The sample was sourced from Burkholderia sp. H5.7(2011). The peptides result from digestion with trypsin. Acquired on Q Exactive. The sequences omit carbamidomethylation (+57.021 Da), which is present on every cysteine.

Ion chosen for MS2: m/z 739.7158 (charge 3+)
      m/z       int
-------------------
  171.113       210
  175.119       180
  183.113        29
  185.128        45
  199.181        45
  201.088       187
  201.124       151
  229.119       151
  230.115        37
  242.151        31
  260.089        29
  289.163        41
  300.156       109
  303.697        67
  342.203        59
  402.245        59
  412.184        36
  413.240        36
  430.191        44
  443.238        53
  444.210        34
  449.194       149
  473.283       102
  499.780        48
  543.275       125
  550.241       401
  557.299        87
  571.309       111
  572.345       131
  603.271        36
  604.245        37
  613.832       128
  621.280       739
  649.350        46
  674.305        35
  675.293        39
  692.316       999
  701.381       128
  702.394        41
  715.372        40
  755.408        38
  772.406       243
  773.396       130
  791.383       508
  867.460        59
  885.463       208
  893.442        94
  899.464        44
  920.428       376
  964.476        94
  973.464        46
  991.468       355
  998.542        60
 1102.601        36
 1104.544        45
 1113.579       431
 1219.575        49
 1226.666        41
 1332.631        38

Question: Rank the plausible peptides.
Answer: VASGDISAALLDIAEVAATCNR
Certainty: firm

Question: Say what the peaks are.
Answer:
692.316: y6
621.280: y5
791.383: y7
1113.579: b12
550.241: y4
920.428: y8
991.468: y9
171.113: b2
885.463: b10
201.088: internal AE
175.119: y1
201.124: internal IS
229.119: internal DI
449.194: y3
543.275: b6
300.156: internal DIA
998.542: b11
867.460: b10-H2O
342.203: internal LLD
1219.575: y11
973.464: y9-H2O
185.128: internal AL
1104.544: y10
430.191: b5
289.163: y2
1226.666: b13
675.293: y6-NH3
604.245: y5-NH3
230.115: internal SAA
412.184: b5-H2O
603.271: y5-H2O
413.240: internal ALLD
674.305: y6-H2O
242.151: internal VAA
260.089: internal SGD
183.113: internal IS-H2O